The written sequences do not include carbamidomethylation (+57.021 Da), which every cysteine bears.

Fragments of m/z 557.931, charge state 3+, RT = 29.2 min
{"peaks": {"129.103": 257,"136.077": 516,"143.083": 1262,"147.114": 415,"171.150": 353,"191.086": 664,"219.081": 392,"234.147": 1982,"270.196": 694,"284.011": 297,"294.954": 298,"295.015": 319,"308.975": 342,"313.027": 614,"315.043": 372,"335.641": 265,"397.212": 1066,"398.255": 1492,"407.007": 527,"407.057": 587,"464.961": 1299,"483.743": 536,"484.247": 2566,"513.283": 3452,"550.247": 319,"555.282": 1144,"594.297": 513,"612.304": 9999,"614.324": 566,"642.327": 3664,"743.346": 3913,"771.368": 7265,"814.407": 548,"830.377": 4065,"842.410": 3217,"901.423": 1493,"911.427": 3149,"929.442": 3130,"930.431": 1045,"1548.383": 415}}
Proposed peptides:
  RLQDEEASMGASYSK (prob. 0.99)
Modifications: none; Monoisotopic mass: 1670.7570 Da; Bonds covered: 13 of 14
Annotated peaks:
* 612.304 = y6
* 771.368 = b6
* 830.377 = y8
* 743.346 = y7
* 642.327 = b5
* 513.283 = b4
* 842.410 = b7
* 911.427 = b8-H2O
* 929.442 = b8
* 484.247 = y4
* 234.147 = y2
* 901.423 = y9
* 398.255 = b3
* 555.282 = y5
* 397.212 = y3
* 270.196 = b2
* 191.086 = int(SM-CO)
* 814.407 = a7
* 136.077 = imm Y
* 594.297 = y6-H2O
* 147.114 = y1
* 219.081 = int(SM)
* 550.247 = b10-H2O++
* 129.103 = y1-H2O

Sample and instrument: The sample material stems from Homo sapiens. The peptide ions were fragmented by HCD.